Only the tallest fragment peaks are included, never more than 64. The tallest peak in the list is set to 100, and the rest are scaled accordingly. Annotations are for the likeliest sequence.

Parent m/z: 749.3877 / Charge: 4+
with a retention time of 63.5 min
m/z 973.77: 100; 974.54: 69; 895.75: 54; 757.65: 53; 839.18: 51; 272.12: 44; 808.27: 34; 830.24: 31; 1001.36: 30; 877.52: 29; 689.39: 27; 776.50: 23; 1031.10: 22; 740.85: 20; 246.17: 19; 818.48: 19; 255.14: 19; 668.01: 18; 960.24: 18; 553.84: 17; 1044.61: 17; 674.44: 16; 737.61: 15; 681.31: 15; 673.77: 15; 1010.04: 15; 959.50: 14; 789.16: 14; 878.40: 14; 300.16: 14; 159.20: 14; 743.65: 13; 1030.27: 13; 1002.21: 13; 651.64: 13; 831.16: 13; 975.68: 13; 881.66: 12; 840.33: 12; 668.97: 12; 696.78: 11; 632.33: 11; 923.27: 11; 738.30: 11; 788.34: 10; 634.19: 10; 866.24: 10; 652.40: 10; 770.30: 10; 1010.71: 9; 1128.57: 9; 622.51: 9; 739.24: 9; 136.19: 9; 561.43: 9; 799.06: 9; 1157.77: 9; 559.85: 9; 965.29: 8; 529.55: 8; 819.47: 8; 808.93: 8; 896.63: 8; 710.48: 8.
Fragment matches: y2 +AR 246.17, y5 +AED 561.43, y6 +A 632.33, y7 +G 689.39, y8 +S 776.50, y9 +T 877.52, y19^2 923.27, b16^2 895.75, b18^2 +QT 1010.04, y20^3 or b18-H2O^3 668.01, y16^2 or b14^2 788.34, y17^2 or b15^2 839.18, b17^2 or y10-NH3 959.50, y20^2 or b18-H2O^2 1001.36, immonium Y 136.19, y9 M+1 878.40
Potential peptides:
1) LREVFGEYRAPTGVTLQTVTSGAAEDAR: very high, 98%
Chemical formula: C129H208N38O44
Theoretical neutral mass: 2993.5207 Da
Precursor error: +0.3 ppm
Intensity explained: 29%
Cleavages seen: 9 of 27
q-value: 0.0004
Source protein: Protein meaA (KEC54_01200, A0AAX3WFR7)
Protein's organism: Methylorubrum extorquens
Measured neutral mass: 2993.522 Da

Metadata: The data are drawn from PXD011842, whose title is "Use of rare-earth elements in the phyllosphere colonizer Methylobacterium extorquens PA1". The sample material stems from Methylorubrum extorquens PA1. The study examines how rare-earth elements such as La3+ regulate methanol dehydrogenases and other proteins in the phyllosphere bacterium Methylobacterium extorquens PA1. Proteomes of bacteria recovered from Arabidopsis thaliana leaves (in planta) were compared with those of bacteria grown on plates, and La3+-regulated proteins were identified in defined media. Conditions of this sample: strain: PA1; material: bacterial cells. Digestion enzyme: trypsin. How were the spectra acquired? On Orbitrap Fusion, using HCD. MS2 resolution: low (0.5 m/z tolerance).